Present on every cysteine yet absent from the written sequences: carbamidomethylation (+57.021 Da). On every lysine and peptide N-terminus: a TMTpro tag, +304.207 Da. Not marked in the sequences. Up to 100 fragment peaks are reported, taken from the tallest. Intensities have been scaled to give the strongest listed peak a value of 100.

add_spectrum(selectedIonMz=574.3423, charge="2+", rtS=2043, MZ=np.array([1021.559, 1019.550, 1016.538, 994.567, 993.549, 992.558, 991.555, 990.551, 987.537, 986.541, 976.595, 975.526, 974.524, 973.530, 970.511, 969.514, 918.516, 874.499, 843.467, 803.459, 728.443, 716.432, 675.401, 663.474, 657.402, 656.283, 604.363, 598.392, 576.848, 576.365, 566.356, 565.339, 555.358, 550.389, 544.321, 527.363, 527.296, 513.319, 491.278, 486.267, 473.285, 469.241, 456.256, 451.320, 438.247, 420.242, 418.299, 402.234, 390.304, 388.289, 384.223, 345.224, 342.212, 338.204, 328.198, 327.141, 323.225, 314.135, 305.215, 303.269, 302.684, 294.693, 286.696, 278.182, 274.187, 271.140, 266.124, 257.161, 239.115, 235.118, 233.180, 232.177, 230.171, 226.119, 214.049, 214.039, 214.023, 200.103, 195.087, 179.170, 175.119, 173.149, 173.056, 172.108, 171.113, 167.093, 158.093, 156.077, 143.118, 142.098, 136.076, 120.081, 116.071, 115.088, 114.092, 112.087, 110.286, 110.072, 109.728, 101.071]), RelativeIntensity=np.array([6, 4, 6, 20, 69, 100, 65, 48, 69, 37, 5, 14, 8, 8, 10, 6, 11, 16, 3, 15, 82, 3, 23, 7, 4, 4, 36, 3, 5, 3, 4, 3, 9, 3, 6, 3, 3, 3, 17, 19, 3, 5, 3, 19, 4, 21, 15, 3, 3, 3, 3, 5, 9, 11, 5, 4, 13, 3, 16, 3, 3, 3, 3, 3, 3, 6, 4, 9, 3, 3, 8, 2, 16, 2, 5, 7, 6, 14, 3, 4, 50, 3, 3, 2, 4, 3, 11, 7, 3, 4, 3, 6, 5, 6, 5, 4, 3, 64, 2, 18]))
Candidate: DAIAQAVR
Confidence: 99%
Other candidates: -
Formula: C43[13C]7H87N13[15N]2O15; Calculated monoisotopic mass: 1146.6682 Da; Precursor mass error: +1.6 ppm; Bond coverage: 7 of 7; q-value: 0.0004; Source protein: Transketolase (TKT, P29401); Location: 610-617; Measured neutral mass: 1146.670 Da
Matched peaks:
y7 728.443
y1 175.119
b3 604.363
b4 675.401
b1 420.242
Imm-Q 101.071
b2 491.278
intact tag 305.215
b6 874.499
b5 803.459
y1-NH3 158.093
y2-NH3 257.161
y5 544.321
internal-AQA 271.140
y3-NH3 328.198
y3 345.224
y6 657.402
Imm-R-NH3 112.087
y5-NH3 527.296
internal-AIAQ 384.223
y2 274.187
y4 473.285
p-H2O++ 565.339
y4-NH3 456.256
a3 576.365

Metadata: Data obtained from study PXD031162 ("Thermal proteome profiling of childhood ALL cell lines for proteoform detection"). The sample analysed here came from Homo sapiens. Conditions of this sample: material: cells; health: childhood B cell precursor acute lymphoblastic leukemia; extract: soluble protein after heat treatment; fraction: 55. The proteins were cleaved with trypsin. Which instrument and fragmentation? Q Exactive HF and HCD.